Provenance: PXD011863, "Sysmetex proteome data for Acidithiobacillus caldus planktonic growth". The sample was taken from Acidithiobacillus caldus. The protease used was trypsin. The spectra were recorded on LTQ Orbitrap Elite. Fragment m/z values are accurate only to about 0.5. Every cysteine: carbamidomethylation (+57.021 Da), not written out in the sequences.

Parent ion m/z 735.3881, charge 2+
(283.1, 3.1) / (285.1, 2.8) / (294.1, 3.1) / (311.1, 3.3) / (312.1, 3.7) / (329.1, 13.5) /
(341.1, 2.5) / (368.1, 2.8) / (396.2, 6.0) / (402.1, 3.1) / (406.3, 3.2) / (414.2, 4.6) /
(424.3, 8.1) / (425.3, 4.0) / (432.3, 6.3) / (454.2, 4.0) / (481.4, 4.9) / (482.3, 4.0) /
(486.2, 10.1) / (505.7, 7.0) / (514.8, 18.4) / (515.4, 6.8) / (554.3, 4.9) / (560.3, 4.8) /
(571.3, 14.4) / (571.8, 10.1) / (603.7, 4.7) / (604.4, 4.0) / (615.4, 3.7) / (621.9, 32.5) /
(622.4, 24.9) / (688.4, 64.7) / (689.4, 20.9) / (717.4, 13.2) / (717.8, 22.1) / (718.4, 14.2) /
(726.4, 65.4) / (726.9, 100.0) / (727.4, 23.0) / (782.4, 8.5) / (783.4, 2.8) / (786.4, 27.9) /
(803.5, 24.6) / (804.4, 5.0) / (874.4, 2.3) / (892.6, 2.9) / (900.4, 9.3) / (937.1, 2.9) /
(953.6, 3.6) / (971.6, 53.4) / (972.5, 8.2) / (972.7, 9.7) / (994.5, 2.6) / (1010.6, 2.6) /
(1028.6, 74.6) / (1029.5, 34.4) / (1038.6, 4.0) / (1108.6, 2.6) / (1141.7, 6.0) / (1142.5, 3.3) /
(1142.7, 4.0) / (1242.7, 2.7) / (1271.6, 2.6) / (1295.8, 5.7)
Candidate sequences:
1. LNTIGPADGAKQER: 99%
Modifications: none; Formula: C61H104N20O22; Calculated mass: 1468.7634 Da; Error: -1.2 ppm; Explained intensity: 62%; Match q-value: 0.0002; Observed mass: 1468.762 Da; Stretches of unproven order: L1-N2, G9-A10, Q12-E13
Fragment assignments: 311.1 -> b3-H2O, 312.1 -> b3-NH3, 329.1 -> b3, 424.3 -> b4-H2O, 432.3 -> y3, 481.4 -> b5-H2O, 486.2 -> y9 2+, 514.8 -> y10 2+, 560.3 -> y4, 571.3 -> y11 2+, 621.9 -> y12 2+, 688.4 -> y6, 689.4 -> y6 iso1, 726.4 -> precursor-H2O 2+, 782.4 -> b8, 783.4 -> b8 iso1, 786.4 -> y7-NH3, 803.5 -> y7, 804.4 -> y7 iso1, 874.4 -> y8, 892.6 -> b10-H2O, 971.6 -> y9, 972.5 -> y9 iso1, 1028.6 -> y10, 1029.5 -> y10 iso1, 1038.6 -> b11, 1141.7 -> y11, 1242.7 -> y12, 1295.8 -> b13